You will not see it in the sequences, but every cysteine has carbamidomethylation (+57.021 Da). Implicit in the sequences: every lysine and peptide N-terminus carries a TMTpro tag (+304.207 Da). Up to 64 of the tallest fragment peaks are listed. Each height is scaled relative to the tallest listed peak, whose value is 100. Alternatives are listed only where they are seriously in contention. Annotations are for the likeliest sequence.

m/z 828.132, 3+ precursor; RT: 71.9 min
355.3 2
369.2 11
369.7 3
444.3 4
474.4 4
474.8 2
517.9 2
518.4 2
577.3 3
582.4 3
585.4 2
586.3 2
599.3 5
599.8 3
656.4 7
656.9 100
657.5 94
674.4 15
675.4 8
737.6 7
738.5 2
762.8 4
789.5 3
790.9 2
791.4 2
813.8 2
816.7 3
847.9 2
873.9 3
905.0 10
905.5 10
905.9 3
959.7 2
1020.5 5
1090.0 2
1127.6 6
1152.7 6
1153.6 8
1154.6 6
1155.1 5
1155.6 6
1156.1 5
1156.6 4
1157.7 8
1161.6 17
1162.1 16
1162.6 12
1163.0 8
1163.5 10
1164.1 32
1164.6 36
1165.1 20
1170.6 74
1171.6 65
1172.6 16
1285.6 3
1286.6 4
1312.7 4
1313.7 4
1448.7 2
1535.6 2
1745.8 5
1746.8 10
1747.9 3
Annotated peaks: 444.3 = y4, 674.4 = y6, 789.5 = y7, 959.7 = y9, 1170.6 = y11, 1285.6 = y12, 1448.7 = y13, 1535.6 = y14, 1745.8 = y16, 737.6 = b1, 474.4 = b3^2, 517.9 = b4^2, 1312.7 = b6, 656.9 = b6^2, 762.8 = b8^2, 790.9 = b9^2, 905.0 = b11^2, 656.4 = y6-H2O, 1153.6 = y11-NH3, 369.2 = y3-H2O or b1^2, 675.4 = y6 M+1, 738.5 = b1 M+1, 1171.6 = y11 M+1
Proposed sequence: KPLSYDPNGLDTEGLVR 0.99
Modified residues: only the fixed ones
Molecular formula: C98[13C]14H182N24[15N]4O34
Bond coverage: 10 of 16
From protein: Phytase-like domain-containing protein (KY5_0552, A0A291Q1F8)
Protein positions: 176-192
Measured neutral mass: 2481.374 Da

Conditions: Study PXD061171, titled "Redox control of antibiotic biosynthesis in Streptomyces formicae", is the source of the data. The analysed material came from Streptomyces formicae. Sample details: material: whole-cell biomass; medium: SFM agar; time: 5 days growth. The digesting enzyme was trypsin. Measured on Orbitrap Eclipse (CID). Fragment m/z values are accurate only to about 0.5.